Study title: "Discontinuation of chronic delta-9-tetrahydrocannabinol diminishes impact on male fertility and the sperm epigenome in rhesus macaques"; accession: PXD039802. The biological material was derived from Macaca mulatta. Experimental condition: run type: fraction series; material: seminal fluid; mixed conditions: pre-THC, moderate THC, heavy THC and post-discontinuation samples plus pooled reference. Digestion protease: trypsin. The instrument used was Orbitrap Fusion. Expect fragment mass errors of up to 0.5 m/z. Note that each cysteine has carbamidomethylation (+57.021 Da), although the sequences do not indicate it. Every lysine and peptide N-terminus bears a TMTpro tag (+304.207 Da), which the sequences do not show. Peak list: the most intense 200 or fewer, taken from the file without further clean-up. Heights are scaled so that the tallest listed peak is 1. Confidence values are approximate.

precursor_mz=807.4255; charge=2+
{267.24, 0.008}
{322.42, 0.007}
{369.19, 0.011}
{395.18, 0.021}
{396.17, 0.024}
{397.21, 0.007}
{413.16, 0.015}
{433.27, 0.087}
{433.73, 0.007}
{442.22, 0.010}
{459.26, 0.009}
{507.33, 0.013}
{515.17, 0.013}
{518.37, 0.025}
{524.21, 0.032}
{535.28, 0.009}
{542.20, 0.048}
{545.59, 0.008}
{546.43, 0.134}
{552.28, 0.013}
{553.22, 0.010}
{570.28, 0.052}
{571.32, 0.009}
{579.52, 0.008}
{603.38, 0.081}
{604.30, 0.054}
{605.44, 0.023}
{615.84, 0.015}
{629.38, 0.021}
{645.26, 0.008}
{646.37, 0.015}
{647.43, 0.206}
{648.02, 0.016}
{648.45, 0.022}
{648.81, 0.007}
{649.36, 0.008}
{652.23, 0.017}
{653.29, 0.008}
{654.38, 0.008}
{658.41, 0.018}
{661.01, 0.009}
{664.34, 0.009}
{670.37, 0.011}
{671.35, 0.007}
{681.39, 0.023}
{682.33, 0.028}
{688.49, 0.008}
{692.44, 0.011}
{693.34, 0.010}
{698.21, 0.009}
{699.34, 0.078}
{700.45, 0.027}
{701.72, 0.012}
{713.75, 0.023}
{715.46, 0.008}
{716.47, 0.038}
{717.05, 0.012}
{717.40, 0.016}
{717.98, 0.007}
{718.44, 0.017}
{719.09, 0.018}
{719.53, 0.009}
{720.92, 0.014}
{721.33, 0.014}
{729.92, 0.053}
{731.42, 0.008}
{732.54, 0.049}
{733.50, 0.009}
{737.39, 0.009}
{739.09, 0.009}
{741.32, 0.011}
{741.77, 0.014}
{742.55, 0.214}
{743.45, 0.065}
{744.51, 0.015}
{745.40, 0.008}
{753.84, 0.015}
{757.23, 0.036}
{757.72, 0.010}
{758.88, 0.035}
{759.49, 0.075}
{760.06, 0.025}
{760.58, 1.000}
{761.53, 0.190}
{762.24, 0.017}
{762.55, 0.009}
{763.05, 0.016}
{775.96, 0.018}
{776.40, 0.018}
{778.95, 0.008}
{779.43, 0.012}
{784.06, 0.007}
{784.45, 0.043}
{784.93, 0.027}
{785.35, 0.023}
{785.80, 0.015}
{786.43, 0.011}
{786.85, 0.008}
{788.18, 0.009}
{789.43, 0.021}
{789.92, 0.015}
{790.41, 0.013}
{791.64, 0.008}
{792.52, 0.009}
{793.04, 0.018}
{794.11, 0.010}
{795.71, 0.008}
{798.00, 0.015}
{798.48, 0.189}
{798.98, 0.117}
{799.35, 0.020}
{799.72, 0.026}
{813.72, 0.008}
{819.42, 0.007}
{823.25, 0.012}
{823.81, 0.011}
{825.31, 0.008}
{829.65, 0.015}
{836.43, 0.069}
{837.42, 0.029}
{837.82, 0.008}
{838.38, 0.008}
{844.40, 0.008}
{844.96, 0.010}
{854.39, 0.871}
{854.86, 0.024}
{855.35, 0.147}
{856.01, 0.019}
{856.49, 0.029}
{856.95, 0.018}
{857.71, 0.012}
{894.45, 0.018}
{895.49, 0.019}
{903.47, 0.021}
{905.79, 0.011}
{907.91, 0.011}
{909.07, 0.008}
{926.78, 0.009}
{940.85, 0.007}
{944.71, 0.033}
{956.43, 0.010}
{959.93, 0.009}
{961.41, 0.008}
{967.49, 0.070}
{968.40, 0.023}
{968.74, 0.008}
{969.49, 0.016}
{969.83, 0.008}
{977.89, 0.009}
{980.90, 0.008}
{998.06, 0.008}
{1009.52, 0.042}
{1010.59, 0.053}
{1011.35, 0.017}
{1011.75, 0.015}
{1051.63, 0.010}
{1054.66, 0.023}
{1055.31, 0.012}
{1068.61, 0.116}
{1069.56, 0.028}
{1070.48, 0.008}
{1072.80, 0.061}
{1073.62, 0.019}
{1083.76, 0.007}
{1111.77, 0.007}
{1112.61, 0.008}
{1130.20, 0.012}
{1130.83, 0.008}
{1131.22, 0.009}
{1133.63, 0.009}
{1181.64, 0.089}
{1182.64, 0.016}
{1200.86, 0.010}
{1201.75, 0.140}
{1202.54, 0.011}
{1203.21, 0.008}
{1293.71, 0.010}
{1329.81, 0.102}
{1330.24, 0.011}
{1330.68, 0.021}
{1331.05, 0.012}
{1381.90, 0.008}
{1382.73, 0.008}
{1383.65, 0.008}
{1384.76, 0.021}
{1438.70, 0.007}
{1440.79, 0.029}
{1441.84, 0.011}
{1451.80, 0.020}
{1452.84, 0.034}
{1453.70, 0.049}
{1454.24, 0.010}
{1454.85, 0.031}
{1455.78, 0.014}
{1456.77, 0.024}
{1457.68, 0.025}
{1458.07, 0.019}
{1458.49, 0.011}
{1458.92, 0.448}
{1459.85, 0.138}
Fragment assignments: b4 = 760.58; y7 = 854.39; b10 = 1458.92; b4-H2O = 742.55; b3 = 647.43; b4 iso1 = 761.53; prec-H2O++ = 798.48; b8 = 1201.75; b10 iso1 = 1459.85; b2 = 546.43; y9 = 1068.61; b9 = 1329.81; y10 = 1181.64; b1 = 433.27; y8 = 967.49; y7-H2O = 836.43; b7 = 1072.80; a4 = 732.54; y4 = 542.20; b6 = 944.71; y4-H2O = 524.21; b10-H2O = 1440.79; y9 iso1 = 1069.56; a2 = 518.37; y3-NH3 = 396.17; y8 iso1 = 968.40; b7-H2O = 1054.66; b3-H2O = 629.38; y3-H2O = 395.18; b7 iso1 = 1073.62; y10 iso1 = 1182.64; y3-NH3 iso1 = 397.21
Possible identities:
  QITIPSQEQEH [0.99]
Error: -1.0 ppm | Share of listed intensity explained: 60% | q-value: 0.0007 | Precursor neutral mass: 1612.836 Da | Termini: one end was not made by the enzyme | Order taken from the database: P5-S6